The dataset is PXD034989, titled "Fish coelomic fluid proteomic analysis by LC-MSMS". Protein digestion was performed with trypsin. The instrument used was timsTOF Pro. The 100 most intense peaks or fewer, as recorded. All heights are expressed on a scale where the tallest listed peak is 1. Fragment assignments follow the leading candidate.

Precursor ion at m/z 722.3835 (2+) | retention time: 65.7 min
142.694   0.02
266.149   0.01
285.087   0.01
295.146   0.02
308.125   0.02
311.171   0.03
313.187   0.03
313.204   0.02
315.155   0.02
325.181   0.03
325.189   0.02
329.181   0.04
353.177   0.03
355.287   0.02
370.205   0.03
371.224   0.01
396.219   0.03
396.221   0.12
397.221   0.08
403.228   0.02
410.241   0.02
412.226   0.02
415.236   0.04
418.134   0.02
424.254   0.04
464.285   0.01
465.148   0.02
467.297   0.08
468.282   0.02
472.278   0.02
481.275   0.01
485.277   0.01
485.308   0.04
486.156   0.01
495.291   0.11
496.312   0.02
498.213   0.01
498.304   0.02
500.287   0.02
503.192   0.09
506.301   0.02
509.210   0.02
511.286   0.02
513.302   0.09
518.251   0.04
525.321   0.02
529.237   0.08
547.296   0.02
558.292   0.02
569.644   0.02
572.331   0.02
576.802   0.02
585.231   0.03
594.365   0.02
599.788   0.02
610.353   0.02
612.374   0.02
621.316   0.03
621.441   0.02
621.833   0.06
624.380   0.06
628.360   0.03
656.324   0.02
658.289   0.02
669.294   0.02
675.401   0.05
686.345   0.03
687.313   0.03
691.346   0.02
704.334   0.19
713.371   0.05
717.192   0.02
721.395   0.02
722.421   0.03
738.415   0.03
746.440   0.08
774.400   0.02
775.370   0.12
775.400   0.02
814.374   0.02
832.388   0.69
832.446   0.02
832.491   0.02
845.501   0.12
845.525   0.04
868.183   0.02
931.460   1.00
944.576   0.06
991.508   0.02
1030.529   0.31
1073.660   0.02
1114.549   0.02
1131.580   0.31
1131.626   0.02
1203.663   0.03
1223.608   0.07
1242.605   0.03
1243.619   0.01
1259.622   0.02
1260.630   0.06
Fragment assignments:
311.171,int(QTV-H2O)
313.187,b3
329.181,int(QTV)
396.221,b4-H2O
403.228,y3
485.308,a5
495.291,b5-H2O
513.302,b5
518.251,y4
594.365,b6-H2O
612.374,b6
621.316,y11-H2O^2
687.313,y5-NH3
704.334,y5
713.371,precursor-H2O^2
775.370,y6
814.374,y7-H2O
832.388,y7
931.460,y8
1030.529,y9
1114.549,y10-NH3
1131.580,y10
1242.605,y11-NH3
1243.619,y11-NH3 13C
1259.622,y11
Potential peptides: {"ALQTVVGAWDVER": "secure"}
Formula: C64H102N18O20 | Monoisotopic mass: 1442.7518 Da | Error: +0.5 ppm | Explained intensity: 61% | Backbone bonds with an ion: 9 of 12 | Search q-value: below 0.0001